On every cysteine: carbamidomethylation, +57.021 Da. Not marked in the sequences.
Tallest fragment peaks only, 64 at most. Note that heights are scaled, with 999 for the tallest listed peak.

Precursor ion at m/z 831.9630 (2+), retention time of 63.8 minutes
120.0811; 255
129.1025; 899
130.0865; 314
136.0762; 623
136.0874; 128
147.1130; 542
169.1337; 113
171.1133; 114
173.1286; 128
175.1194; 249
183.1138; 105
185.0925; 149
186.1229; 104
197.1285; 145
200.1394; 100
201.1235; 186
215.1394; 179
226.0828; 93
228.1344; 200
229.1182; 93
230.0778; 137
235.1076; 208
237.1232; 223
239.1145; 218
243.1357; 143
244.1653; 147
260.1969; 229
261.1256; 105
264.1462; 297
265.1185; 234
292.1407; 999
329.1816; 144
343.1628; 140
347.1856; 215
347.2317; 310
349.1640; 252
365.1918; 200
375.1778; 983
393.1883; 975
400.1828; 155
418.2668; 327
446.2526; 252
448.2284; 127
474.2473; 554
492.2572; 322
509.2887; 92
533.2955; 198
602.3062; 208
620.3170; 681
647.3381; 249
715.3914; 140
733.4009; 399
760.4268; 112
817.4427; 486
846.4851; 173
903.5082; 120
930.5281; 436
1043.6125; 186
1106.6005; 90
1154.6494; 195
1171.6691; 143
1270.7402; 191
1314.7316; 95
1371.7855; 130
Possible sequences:
1) (+26.02)-AGHTVQIIGLNDASLK | 90%
Mods: an acetaldehyde adduct on the N-terminus
Precursor error: +0.8 ppm
Bonds covered: 13 of 15
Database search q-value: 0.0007
Protein's organism: Treponema denticola
Measured neutral mass: 1661.911 Da
Peaks accounted for:
120.0811; 255 [unknown]
129.1025; 899 [y(1)-H2O]
130.0865; 314 [y(1)-NH3]
136.0762; 623 [unknown]
136.0874; 128 [unknown]
147.1130; 542 [y(1)]
169.1337; 113 [unknown]
171.1133; 114 [internal IG]
173.1286; 128 [internal TV-CO]
175.1194; 249 [unknown]
183.1138; 105 [internal TV-H2O]
185.0925; 149 [unknown]
186.1229; 104 [unknown]
197.1285; 145 [unknown]
200.1394; 100 [internal VQ-CO]
201.1235; 186 [internal TV]
215.1394; 179 [unknown]
226.0828; 93 [unknown]
228.1344; 200 [internal VQ]
229.1182; 93 [unknown]
230.0778; 137 [internal ND]
235.1076; 208 [unknown]
237.1232; 223 [unknown]
239.1145; 218 [internal HT]
243.1357; 143 [unknown]
244.1653; 147 [unknown]
260.1969; 229 [y(2)]
261.1256; 105 [unknown]
264.1462; 297 [a(3)]
265.1185; 234 [unknown]
292.1407; 999 [b(3)]
329.1816; 144 [internal TVQ]
343.1628; 140 [internal LND]
347.1856; 215 [unknown]
347.2317; 310 [y(3)]
349.1640; 252 [unknown]
365.1918; 200 [a(4)]
375.1778; 983 [b(4)-H2O]
393.1883; 975 [b(4)]
400.1828; 155 [internal GLND]
418.2668; 327 [y(4)]
446.2526; 252 [unknown]
448.2284; 127 [unknown]
474.2473; 554 [b(5)-H2O]
492.2572; 322 [b(5)]
509.2887; 92 [unknown]
533.2955; 198 [y(5)]
602.3062; 208 [b(6)-H2O]
620.3170; 681 [b(6)]
647.3381; 249 [y(6)]
715.3914; 140 [b(7)-H2O]
733.4009; 399 [b(7)]
760.4268; 112 [y(7)]
817.4427; 486 [y(8)]
846.4851; 173 [b(8)]
903.5082; 120 [b(9)]
930.5281; 436 [y(9)]
1043.6125; 186 [y(10)]
1106.6005; 90 [unknown]
1154.6494; 195 [y(11)-NH3]
1171.6691; 143 [y(11)]
1270.7402; 191 [y(12)]
1314.7316; 95 [unknown]
1371.7855; 130 [y(13)]

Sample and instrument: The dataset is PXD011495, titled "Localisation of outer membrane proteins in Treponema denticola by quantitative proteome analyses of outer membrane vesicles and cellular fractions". The biological source of the sample is Treponema denticola ATCC 35405. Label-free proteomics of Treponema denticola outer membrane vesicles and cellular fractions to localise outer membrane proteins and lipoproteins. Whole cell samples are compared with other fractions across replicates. Experimental condition: strain: ATCC 35405. The proteins were cleaved with trypsin. Instrument used: Q Exactive. Fragmentation used: HCD.